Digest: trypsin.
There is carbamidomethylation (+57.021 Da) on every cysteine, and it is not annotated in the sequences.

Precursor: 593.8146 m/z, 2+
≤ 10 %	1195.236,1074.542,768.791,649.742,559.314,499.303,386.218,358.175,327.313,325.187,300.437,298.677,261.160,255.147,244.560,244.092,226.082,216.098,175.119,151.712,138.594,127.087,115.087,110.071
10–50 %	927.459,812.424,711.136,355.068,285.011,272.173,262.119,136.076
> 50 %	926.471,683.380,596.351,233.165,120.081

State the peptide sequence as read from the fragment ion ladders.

Precursor: m/z 593.8146; charge: 2+; neutral mass: 1185.615 Da.

In the y series, reading runs from the C-terminus and begins at water plus a proton (19.018):
y1 175.119: +156.101 = R
y2 272.173: +97.054 = P
y3 386.218: +114.045 = N
y4 499.303: +113.085 = L/I
y5 596.351: +97.048 = P
y6 683.380: +87.029 = S
y7 812.424: +129.044 = E
y8 926.471: +114.047 = N
Step from the last y ion to MH+: 260.15 = a mass that would fit F + L/I

Combined: [260.15]NESPLNPR. These steps give only the mass of each gap. Mass does not tell L from I, so L stands for either.

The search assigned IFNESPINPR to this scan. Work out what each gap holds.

- IF: calculated 260.152, observed 260.15
Peptide mass: 1185.614 Da (calculated).

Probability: 99%
Assignments:
120.081 → F immonium
175.119 → y1
216.098 → int(NE-CO)
226.082 → int(NE-H2O)
233.165 → a2
244.092 → int(NE)
255.147 → y2-NH3
261.160 → b2
262.119 → int(FN)
272.173 → y2
298.677 → y5^2+
325.187 → int(PIN)
358.175 → b3-NH3
386.218 → y3
499.303 → y4
596.351 → y5
683.380 → y6
812.424 → y7
926.471 → y8